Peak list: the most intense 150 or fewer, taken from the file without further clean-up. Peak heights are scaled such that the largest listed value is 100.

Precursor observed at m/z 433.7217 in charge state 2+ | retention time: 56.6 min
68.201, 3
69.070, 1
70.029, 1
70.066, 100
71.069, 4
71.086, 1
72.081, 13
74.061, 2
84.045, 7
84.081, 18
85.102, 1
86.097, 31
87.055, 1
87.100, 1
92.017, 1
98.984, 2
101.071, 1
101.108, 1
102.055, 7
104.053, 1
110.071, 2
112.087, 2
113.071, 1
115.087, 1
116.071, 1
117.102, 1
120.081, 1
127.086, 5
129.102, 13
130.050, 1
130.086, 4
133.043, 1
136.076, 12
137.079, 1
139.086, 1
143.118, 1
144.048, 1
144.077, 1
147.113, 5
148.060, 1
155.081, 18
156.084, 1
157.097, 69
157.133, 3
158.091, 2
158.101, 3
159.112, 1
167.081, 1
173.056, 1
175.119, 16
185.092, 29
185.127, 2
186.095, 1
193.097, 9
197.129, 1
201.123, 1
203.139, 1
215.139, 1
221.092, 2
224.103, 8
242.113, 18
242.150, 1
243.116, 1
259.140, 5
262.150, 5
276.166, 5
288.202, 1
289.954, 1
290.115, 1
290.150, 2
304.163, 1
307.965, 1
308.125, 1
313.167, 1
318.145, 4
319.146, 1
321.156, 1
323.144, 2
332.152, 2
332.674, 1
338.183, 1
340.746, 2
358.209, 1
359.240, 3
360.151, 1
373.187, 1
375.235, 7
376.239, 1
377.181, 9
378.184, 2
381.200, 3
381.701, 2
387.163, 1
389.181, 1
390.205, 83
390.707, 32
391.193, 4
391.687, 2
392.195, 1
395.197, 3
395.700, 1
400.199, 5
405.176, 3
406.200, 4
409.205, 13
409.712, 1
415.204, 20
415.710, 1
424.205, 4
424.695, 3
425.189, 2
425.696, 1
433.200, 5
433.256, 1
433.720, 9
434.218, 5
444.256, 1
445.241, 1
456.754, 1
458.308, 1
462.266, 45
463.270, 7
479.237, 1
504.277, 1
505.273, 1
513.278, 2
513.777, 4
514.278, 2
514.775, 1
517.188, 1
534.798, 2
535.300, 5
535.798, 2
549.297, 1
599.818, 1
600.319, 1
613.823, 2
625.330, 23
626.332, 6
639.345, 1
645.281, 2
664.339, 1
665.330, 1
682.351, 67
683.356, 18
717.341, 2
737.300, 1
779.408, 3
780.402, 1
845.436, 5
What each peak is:
m/z 175.119: y1 +R
m/z 276.166: y2 +T
m/z 375.235: y3 +V
m/z 462.266: y4 +S
m/z 625.330: y5 +Y
m/z 313.167: y5^2
m/z 682.351: y6 +G
m/z 779.408: y7 +P
m/z 390.205: y7^2
m/z 185.092: b2 +SP
m/z 242.113: b3 +G
m/z 405.176: b4 +Y
m/z 158.091: y1-NH3
m/z 259.140: y2-NH3
m/z 358.209: y3-NH3
m/z 444.256: y4-H2O
m/z 445.241: y4-NH3
m/z 304.163: y5-H2O^2
m/z 664.339: y6-H2O
m/z 665.330: y6-NH3
m/z 332.674: y6-H2O^2
m/z 381.200: y7-H2O^2
m/z 167.081: b2-H2O
m/z 224.103: b3-H2O
m/z 387.163: b4-H2O
m/z 157.097: a2
m/z 377.181: a4
m/z 433.720: p^2
m/z 127.086: int PG-CO
m/z 155.081: int PG
m/z 193.097: int GY-CO
m/z 201.123: int VT
m/z 221.092: int GY
m/z 290.115: int GYS-H2O
m/z 308.125: int GYS
m/z 318.145: int PGY
m/z 70.066: imm. P
m/z 72.081: imm. V
m/z 74.061: imm. T
m/z 112.087: imm. R-NH3
m/z 136.076: imm. Y
m/z 71.069: imm. P 13C
m/z 137.079: imm. Y 13C
m/z 156.084: int PG 13C
m/z 158.101: a2 13C
m/z 186.095: b2 13C
m/z 243.116: b3 13C
m/z 319.146: int PGY 13C
m/z 376.239: y3 13C
m/z 378.184: a4 13C
m/z 381.701: y7-H2O^2 13C
m/z 390.707: y7^2 13C
m/z 434.218: p^2 13C
m/z 463.270: y4 13C
m/z 626.332: y5 13C
m/z 683.356: y6 13C
Top candidate: SPGYSVTR (prob. 0.99)
Modified residues: none
Molecular formula: C37H59N11O13
Theoretical neutral mass: 865.4294 Da
Bond coverage: 7 of 7
Termini: one end was not made by the enzyme
Order not fixed by the main ion series: none

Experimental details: The study's record names Homo sapiens and Mus musculus. Peptides were generated by digestion with trypsin. Spectra were acquired on Q Exactive.